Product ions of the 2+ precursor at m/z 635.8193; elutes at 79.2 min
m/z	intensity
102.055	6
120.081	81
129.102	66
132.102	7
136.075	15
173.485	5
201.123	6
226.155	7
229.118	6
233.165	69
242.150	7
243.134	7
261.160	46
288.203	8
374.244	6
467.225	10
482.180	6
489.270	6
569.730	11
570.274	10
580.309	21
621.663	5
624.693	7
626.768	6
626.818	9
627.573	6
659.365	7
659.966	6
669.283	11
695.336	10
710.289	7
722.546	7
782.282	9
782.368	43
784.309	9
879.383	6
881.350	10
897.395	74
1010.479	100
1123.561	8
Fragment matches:
132.102	y1+
288.203	y2+
580.309	y4+
695.336	y5+
782.368	y6+
897.395	y7+
1010.479	y8+
1123.561	y9+
261.160	b2+
374.244	b3+
489.270	b4+
570.274	b9++
879.383	y7-H2O+
233.165	a2+
626.818	prec-H2O++
201.123	int LD-CO
229.118	int LD
102.055	E immonium
120.081	F immonium
136.075	Y immonium
Sequence: FLLDSDYERL
Conf.: 0.50
Close rivals: FLLDSDYERI (0.50)

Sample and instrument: Organism of origin: Homo sapiens. Measurement was carried out with no protease digestion. Spectra were acquired by HCD fragmentation; the instrument was Orbitrap Fusion.